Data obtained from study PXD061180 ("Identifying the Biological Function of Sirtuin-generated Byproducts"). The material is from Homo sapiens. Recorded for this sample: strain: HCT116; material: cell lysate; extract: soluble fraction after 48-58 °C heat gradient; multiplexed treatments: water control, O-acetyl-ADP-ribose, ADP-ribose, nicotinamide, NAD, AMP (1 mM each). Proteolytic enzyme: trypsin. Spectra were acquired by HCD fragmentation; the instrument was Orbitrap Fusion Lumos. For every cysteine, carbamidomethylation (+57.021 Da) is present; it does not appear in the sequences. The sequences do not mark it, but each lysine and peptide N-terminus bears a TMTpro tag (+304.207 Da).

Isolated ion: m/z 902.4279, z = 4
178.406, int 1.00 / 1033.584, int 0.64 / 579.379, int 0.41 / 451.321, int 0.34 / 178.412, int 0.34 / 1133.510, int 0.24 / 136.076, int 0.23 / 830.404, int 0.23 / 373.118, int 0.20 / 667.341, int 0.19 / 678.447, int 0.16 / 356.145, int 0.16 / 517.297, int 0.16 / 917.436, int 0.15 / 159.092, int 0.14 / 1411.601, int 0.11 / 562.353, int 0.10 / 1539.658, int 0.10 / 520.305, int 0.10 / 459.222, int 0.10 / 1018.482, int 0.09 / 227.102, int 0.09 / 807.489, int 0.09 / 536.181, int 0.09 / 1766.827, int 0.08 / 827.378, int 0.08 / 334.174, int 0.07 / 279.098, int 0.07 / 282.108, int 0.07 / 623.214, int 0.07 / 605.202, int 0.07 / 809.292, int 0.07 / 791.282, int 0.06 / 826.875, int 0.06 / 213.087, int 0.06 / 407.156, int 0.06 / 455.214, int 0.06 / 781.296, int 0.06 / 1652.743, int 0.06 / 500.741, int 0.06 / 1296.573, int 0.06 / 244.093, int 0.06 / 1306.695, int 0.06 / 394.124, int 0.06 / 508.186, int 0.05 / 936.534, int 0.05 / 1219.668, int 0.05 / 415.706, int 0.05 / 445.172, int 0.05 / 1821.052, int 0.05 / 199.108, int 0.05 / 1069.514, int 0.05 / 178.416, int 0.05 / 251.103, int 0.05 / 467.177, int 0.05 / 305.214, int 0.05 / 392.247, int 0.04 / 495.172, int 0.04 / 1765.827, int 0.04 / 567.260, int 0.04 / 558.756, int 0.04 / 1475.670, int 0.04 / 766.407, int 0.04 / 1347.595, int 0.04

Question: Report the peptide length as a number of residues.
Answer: It contains 24 residues.

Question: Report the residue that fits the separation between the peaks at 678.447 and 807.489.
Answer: A difference of 129.042 is observed; it matches glutamate (E), residue mass 129.043.

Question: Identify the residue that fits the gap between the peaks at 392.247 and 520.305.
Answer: The two peaks differ by 128.058; this matches glutamine (Q), residue mass 128.059.

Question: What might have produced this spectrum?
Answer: SQM[Oxidation]YSTDYDQILPDCYSWPEEVQK
Confidence in the match: near certain, 99%

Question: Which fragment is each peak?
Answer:
451.321	y1
579.379	y2
678.447	y3
807.489	y4
936.534	y5
1033.584	y6
517.297	y6 2+
1219.668	y7
1306.695	y8
392.247	b1
520.305	b2
667.341	b3
830.404	b4
917.436	b5
1018.482	b6
1133.510	b7
1296.573	b8
1411.601	b9
1539.658	b10
1652.743	b11
1765.827	b12
562.353	y2-NH3
766.407	b4-CH4SO
1069.514	b7-CH4SO
1347.595	b9-CH4SO
1475.670	b10-CH4SO
199.108	int PE-CO
213.087	int PD
227.102	int PE
244.093	int DQ
251.103	int YS
279.098	int DY
356.145	int PEE
373.118	int PDC
394.124	int DYD
407.156	int YDQ
455.214	int PEEV
467.177	int YSTD
495.172	int TDYD
536.181	int PDCY
623.214	int PDCYS
809.292	int PDCYSW
136.076	imm. Y
159.092	imm. W
305.214	tag ion

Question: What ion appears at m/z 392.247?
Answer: The signal at m/z 392.247 is annotated b1: the first residue (S), charge 1+.

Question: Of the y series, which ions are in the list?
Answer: y1, y2, y3, y4, y5, y6, y7 and y8.

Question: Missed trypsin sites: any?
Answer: No site was missed.

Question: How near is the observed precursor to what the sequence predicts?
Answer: We calculate m/z 902.4280, so the error is -0.1 ppm.